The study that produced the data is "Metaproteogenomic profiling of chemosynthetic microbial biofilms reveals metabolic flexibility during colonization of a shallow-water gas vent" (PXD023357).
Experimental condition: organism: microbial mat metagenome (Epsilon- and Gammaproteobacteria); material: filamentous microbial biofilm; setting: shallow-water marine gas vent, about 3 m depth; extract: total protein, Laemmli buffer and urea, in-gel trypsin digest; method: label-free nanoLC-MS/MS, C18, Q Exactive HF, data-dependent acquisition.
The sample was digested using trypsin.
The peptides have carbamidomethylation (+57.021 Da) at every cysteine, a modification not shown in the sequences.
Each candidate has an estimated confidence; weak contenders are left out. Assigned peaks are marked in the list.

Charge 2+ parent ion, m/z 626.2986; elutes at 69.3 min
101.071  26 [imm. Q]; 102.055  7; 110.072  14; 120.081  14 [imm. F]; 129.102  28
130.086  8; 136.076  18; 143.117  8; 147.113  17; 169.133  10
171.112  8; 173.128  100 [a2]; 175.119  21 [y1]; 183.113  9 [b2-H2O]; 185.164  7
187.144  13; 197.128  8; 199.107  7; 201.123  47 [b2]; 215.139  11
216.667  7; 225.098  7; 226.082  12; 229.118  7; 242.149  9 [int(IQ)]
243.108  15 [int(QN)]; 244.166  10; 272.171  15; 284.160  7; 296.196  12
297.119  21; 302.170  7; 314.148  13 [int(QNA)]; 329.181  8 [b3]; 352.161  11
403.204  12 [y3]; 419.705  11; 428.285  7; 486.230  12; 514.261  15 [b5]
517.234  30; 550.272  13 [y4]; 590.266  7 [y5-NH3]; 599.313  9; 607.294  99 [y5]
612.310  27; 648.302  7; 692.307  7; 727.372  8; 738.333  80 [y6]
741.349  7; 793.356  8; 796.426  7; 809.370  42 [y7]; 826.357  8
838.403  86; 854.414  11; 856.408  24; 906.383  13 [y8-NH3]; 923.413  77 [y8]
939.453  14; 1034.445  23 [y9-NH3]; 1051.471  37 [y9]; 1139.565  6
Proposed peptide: SIQNAMGFNNR
Confidence in the match: 0.99
Other possibilities: none found
Theoretical neutral mass: 1250.5826 Da; Precursor error: +0.0 ppm; Share of listed intensity explained: 54%; Bonds covered: 8 of 10
Another precursor seems to contribute: VRDDIQEVATVEQM(ox)PK (3+, m/z 625.32): y1 = 147.113; y2 = 244.166; b4 = 486.230; b5 = 599.313; y5 = 648.302; b6 = 727.372; b7 = 856.408